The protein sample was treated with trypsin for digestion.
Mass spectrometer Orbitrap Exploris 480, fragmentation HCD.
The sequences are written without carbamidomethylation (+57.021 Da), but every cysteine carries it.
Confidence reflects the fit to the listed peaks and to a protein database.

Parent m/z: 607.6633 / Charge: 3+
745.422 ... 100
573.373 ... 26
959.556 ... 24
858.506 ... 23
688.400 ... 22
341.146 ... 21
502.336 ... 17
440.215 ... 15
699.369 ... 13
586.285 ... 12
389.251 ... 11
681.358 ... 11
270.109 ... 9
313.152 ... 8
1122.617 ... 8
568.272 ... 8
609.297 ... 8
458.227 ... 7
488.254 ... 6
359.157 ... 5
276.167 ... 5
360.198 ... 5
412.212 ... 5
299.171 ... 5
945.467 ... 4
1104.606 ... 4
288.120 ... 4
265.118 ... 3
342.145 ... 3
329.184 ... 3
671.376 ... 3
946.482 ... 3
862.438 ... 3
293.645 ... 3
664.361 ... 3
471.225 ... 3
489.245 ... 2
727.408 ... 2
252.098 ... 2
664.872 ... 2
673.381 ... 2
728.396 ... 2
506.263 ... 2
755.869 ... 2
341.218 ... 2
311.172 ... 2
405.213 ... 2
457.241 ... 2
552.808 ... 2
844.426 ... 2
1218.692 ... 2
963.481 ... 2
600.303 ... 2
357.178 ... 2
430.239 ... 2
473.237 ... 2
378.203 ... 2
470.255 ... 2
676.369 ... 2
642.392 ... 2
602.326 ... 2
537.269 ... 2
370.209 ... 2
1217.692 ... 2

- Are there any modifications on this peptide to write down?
  Yes. To be listed: deamidation on N12.

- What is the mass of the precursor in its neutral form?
  1819.968 Da. Working: subtract the proton mass 1.00728 from the m/z, then multiply by 3.

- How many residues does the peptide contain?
  17 residues.

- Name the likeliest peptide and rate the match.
  ESAAVQIYTLGN[+0.9840]ALLTR
Match confidence: very high

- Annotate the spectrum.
  y7 at 745.42, y5 at 573.37, y9 at 959.56, y8 at 858.51, y6 at 688.40, b4-18 at 341.15, y4 at 502.34, b5-18 at 440.22, b7 at 699.37, b6 at 586.29, y3 at 389.25, b7-18 at 681.36, b3-18 at 270.11, y10 at 1122.62, b6-18 at 568.27, b5 at 458.23, b4 at 359.16, y2 at 276.17, AVQ internal at 299.17, b9-18 at 945.47, y10-18 at 1104.61, b3 at 288.12, YT internal at 265.12, SAAV internal at 329.18, y6-17 at 671.38, b8 at 862.44, y7-18 at 727.41, y12-18^2 at 673.38, y7-17 at 728.40, QIYT internal at 506.26, VQI internal at 341.22, QIY internal at 405.21, y10-18^2 at 552.81, b8-18 at 844.43, y11-18 M+1 at 1218.69, b9 at 963.48, LGN[+0.9840]A internal at 357.18, IYT internal at 378.20, AAVQ internal at 370.21, y11-18 at 1217.69

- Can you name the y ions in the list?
  y2, y3, y4, y5, y6, y7, y8, y9 and y10.

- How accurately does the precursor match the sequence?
  Theoretical m/z 607.6633; mass error +0.1 ppm.

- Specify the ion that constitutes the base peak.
  At m/z 745.422 the ion is y7, which denotes the last 7 residues (GNALLTR), charge 1+.